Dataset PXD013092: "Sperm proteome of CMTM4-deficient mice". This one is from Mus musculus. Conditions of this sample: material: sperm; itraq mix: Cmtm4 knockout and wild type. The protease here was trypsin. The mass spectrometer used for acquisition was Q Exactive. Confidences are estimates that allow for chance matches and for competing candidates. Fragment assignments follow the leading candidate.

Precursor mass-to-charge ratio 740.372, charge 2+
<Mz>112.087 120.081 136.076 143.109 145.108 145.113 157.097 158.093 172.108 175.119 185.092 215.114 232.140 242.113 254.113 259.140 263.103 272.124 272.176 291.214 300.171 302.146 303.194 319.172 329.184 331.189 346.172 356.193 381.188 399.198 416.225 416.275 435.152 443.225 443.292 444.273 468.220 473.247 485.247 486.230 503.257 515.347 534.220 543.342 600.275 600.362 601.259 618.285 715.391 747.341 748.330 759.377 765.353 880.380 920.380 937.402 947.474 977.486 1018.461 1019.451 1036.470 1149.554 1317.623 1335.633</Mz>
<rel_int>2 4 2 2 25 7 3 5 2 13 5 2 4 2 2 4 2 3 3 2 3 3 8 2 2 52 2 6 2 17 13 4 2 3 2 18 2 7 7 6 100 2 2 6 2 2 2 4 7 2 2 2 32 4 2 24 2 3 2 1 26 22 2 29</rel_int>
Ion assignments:
175.119 → y1+ +R
232.140 → y2+ +G
319.172 → y3+ +S
416.225 → y4+ +P
503.257 → y5+ +S
618.285 → y6+ +D
765.353 → y7+ +F
880.380 → y8+ +D
937.402 → y9+ +G
1036.470 → y10+ +V
1149.554 → y11+ +I
331.189 → b1+ +[iTRAQ4plex]-W
444.273 → b2+ +I
543.342 → b3+ +V
600.362 → b4+ +G
715.391 → b5+ +D
977.486 → b7+ +FD
158.093 → y1-NH3+
215.114 → y2-NH3+
302.146 → y3-NH3+
399.198 → y4-NH3+
485.247 → y5-H2O+
486.230 → y5-NH3+
600.275 → y6-H2O+
601.259 → y6-NH3+
747.341 → y7-H2O+
748.330 → y7-NH3+
920.380 → y9-NH3+
1018.461 → y10-H2O+
1019.451 → y10-NH3+
303.194 → a1+
416.275 → a2+
515.347 → a3+
157.097 → internal-VG
185.092 → internal-SP
242.113 → internal-PSG
263.103 → internal-DF
272.124 → internal-VGD
435.152 → internal-GDFD
112.087 → imm. R-NH3
120.081 → imm. F
145.108 → intact tag
Putative IDs: {"[iTRAQ4plex]-WIVGDFDSPSGR": "confident, 99%"}
PTMs: an iTRAQ 4-plex tag on the N-terminus; Molecular formula: C64[13C]3H98N17[15N]O20; Theoretical neutral mass: 1478.7276 Da; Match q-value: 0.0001; Source protein: UDP-glucose:glycoprotein glucosyltransferase 1 (Uggt1, Q6P5E4); Organism: Mus musculus; Residues the ladder does not order: none